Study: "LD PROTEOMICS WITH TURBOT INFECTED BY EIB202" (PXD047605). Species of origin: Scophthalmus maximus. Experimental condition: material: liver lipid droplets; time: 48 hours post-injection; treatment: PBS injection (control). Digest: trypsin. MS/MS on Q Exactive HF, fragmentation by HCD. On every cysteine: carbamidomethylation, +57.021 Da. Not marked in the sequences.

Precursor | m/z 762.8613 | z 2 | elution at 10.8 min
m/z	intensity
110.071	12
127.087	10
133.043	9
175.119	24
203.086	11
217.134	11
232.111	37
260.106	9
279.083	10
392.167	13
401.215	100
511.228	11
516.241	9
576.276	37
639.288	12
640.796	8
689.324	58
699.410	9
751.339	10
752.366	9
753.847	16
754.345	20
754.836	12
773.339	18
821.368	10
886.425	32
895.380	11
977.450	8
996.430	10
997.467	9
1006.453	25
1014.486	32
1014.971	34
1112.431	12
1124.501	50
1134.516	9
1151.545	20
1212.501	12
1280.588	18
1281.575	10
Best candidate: FPEHQLQEDPER
Confidence in the match: very high
Modifications: none | Elemental formula: C66H97N19O23 | Theoretical neutral mass: 1523.7005 Da | Share of listed intensity explained: 66% | Cleavages seen: 9 of 11 | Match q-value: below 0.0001 | Neutral mass: 1523.708 Da | Order not fixed by the main ion series: Q7-E8, P10-E11
Ion assignments:
- imm H, 110.071
- y1, 175.119
- a2, 217.134
- y3, 401.215
- b4, 511.228
- y4, 516.241
- y9 2+, 576.276
- b5, 639.288
- y10 2+, 640.796
- y11 2+, 689.324
- b6, 752.366
- prec-H2O 2+, 753.847
- prec-NH3 2+, 754.345
- y6, 773.339
- y7, 886.425
- y8-NH3, 997.467
- y8, 1014.486
- b9, 1124.501
- y9-NH3, 1134.516
- y9, 1151.545
- y10, 1280.588